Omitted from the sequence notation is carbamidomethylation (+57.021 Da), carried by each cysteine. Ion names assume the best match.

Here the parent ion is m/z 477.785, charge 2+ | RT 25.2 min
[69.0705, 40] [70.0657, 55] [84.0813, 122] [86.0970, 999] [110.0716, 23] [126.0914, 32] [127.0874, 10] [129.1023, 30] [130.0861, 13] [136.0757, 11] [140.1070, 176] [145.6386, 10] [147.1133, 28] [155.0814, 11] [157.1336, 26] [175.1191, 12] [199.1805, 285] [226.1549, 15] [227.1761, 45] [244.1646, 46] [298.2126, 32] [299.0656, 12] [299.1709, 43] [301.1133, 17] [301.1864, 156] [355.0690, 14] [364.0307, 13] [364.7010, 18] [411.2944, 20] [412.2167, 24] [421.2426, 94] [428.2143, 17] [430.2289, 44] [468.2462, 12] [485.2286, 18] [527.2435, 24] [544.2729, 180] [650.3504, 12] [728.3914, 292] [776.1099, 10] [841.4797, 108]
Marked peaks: 147.11 y1 +K, 244.16 y2 +P, 301.19 y3 +G, 430.23 y4 +E, 544.27 y5 +N, 728.39 y6 +K(+56.03), 364.70 y6(2+), 841.48 y7 +L, 421.24 y7(2+), 227.18 b2 +IL, 411.29 b3 +K(+56.03), 129.10 y1-18, 130.09 y1-17, 226.15 y2-18, 412.22 y4-18, 527.24 y5-17, 199.18 a2, 127.09 internal-GP-28, 155.08 internal-GP, 298.21 internal-LK(+56.03), 299.17 internal-K(+56.03)N, 301.11 internal-NEG, 428.21 internal-K(+56.03)NE, 70.07 Imm-P, 84.08 Imm-K-17, 86.10 Imm-L/I
Assignment: ILK(+56.03)NEGPK
How sure: very likely, 90%
PTMs: propionylation on K3
Theoretical neutral mass: 953.5546 Da
Explained intensity: 87%
Bonds covered: 7 of 7
From protein: Tricarboxylate transport protein, mitochondrial (Slc25a1, Q8JZU2)
Protein's organism: Mus musculus
Neutral mass: 953.555 Da

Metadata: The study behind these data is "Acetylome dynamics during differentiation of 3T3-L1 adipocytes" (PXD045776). Species of origin: Mus musculus. The sample: strain: 3T3-L1; material: differentiating adipocyte cells; extract: acetyl-lysine peptide immunoaffinity enrichment. For digestion, trypsin was used. These spectra were measured on Q Exactive HF.